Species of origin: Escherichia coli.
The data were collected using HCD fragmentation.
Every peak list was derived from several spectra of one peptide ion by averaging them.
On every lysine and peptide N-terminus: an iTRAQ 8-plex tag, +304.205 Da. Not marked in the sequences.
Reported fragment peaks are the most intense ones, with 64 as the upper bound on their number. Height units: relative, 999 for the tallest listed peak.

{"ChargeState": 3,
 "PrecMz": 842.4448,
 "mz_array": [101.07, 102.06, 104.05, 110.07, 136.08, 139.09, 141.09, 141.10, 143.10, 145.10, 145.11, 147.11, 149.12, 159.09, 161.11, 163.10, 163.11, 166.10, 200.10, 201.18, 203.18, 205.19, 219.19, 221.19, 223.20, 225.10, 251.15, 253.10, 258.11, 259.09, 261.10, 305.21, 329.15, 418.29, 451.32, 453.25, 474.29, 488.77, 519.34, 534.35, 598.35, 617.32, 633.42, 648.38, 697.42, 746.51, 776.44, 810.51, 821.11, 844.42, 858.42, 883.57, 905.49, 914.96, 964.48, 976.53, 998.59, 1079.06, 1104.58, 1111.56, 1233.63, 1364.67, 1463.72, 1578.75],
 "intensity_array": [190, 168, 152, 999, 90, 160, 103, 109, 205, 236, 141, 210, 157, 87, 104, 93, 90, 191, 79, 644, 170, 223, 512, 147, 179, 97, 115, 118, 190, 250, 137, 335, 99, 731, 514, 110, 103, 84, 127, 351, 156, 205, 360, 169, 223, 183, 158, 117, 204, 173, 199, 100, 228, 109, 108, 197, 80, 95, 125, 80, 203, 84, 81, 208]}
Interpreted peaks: 451.32 -> y(1)+ | 598.35 -> y(2)+ | 697.42 -> y(3)+ | 810.51 -> y(4)+ | 474.29 -> y(5)++ | 418.29 -> b(1)+ | 519.34 -> b(2)+ | 648.38 -> b(3)+ | 776.44 -> b(4)+ | 905.49 -> b(5)+ | 976.53 -> b(6)+ | 1104.58 -> b(7)+ | 1233.63 -> b(8)+ | 1364.67 -> b(9)+ | 1463.72 -> b(10)+ | 1578.75 -> b(11)+ | 858.42 -> b(12)++ | 914.96 -> b(13)++ | 964.48 -> b(14)++ | 534.35 -> y(2)-CH4SO+ | 633.42 -> y(3)-CH4SO+ | 746.51 -> y(4)-CH4SO+ | 883.57 -> y(5)-CH4SO+ | 998.59 -> y(6)-CH4SO+ | 821.11 -> parent-CH4SO+++ | 329.15 -> internal-QEA | 101.07 -> imm Q | 102.06 -> imm E | 104.05 -> imm M | 110.07 -> imm H | 305.21 -> cleaved tag
Plausible peptides:
#1 ITEQEAQEMVDHLVM[Oxidation]K | near certain
Modified residues: oxidation on M15
Matched intensity: 56%
Cleavages seen: 15 of 15
Protein's organism: Escherichia coli